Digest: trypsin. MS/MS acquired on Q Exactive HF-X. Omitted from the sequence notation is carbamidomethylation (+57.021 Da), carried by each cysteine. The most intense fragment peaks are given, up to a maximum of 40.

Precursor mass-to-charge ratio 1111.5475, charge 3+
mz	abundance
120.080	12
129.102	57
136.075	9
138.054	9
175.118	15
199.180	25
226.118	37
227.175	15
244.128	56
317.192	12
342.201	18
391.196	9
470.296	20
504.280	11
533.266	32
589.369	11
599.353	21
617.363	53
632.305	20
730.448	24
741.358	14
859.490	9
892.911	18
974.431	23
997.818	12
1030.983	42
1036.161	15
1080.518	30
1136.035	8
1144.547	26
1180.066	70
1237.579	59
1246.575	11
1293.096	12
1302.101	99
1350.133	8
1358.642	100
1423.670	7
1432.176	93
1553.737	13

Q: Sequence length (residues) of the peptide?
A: 29 residues in total.

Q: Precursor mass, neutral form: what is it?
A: 3331.621 Da, calculated as (m/z − 1.00728) × 3.

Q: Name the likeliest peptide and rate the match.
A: LLDKFIEDAQVLYSSEAFPTNFRDSEAAR
Chance of being right: 99%
Alternative assignments: none close

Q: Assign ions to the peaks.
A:
  175.118 y1
  317.192 y3
  533.266 y5
  632.305 y11(2+)
  741.358 y13(2+)
  892.911 y16(2+)
  1030.983 y18(2+)
  1080.518 y19(2+)
  1144.547 y20(2+)
  1180.066 y21(2+)
  1237.579 y22(2+)
  1302.101 y23(2+)
  1358.642 y24(2+)
  1432.176 y25(2+)
  997.818 y26(3+)
  1553.737 y27(2+)
  1036.161 y27(3+)
  227.175 b2
  342.201 b3
  470.296 b4
  617.363 b5
  730.448 b6
  859.490 b7
  1246.575 y11-NH3
  1136.035 y20-NH3(2+)
  1293.096 y23-H2O(2+)
  1350.133 y24-NH3(2+)
  1423.670 y25-NH3(2+)
  599.353 b5-H2O
  199.180 a2
  589.369 a5
  244.128 internal-DK
  391.196 internal-DKF
  504.280 internal-LDKF
  120.080 F immonium
  136.075 Y immonium